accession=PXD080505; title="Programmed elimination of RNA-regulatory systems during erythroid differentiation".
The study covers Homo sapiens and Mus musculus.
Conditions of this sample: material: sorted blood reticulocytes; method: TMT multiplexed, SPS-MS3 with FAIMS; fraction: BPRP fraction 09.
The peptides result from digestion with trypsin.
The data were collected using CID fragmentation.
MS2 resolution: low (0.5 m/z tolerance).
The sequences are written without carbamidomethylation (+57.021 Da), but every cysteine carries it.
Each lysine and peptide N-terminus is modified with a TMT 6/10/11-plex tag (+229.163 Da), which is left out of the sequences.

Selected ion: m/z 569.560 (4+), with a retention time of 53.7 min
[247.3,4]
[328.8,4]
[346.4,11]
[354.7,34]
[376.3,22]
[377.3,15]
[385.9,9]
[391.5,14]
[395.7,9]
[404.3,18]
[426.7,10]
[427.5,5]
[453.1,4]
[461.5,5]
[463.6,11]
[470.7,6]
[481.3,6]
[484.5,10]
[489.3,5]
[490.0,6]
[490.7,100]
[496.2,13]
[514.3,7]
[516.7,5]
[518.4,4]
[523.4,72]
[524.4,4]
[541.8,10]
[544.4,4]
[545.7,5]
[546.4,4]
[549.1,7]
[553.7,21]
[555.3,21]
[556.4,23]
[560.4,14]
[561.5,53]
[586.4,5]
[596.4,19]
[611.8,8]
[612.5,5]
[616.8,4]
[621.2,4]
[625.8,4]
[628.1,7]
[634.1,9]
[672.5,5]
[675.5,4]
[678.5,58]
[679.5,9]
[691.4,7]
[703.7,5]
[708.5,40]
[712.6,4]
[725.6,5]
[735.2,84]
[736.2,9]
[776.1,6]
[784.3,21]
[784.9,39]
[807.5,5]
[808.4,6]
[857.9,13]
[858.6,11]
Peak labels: 376.3 is y1 +K | 490.7 is y2 +N | 561.5 is y3 +A | 708.5 is y4 +M(ox) | 354.7 is y4(2+) | 807.5 is y5 +V | 712.6 is y11(2+) | 391.5 is b5(2+) | 426.7 is b6(2+) +A | 678.5 is b11(2+) | 735.2 is b12(2+) +I | 857.9 is b14(2+) +VM(ox) | 544.4 is y3-NH3 | 555.3 is b9-H2O(2+) | 523.4 is a3
Proposed sequence: HSPMVASSTLDIVM(ox)ANK, probability 0.99
Mods: oxidation on M14 | Calculated mass: 2274.2118 Da | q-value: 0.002 | Species: Mus musculus | Observed mass: 2274.211 Da | Residues whose order the peaks leave open: H1-V5, S7-D11